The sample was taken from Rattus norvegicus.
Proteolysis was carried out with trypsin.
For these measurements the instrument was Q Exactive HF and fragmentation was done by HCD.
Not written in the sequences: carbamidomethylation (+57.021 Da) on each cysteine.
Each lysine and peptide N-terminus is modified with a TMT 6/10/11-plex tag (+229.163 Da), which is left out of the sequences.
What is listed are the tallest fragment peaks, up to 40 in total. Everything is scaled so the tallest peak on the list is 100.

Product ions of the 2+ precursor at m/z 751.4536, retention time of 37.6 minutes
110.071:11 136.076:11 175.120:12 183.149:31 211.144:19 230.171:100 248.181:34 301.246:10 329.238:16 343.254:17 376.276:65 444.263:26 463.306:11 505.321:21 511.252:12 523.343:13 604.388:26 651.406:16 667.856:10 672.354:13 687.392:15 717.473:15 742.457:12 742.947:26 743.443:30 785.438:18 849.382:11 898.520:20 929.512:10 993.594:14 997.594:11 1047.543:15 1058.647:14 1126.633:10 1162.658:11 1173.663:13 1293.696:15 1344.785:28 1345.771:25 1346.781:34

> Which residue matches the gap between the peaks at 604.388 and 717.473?
The gap equals 113.085 and corresponds to leucine or isoleucine (L/I), which has a residue mass of 113.084.

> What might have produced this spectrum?
VDNNLIVEK
Reliability: near certain

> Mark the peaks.
cleaved tag 230.171, y1 376.276, precursor-NH3(2+) iso1 743.443, b2 444.263, precursor-NH3(2+) 742.947, y3 604.388, y2 505.321, b6 898.520, b5 785.438, b1 329.238, y4 717.473, y7 1058.647, b4 672.354, y8 1173.663, precursor-H2O(2+) 742.457, b7 997.594, b8 1126.633, a1 301.246

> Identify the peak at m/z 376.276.
m/z 376.276: y1, the last residue (K), charge 1+.

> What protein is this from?
Cyclin-dependent kinase 13 (Cdk13, A0A8I6AEX0), residues 549 to 557.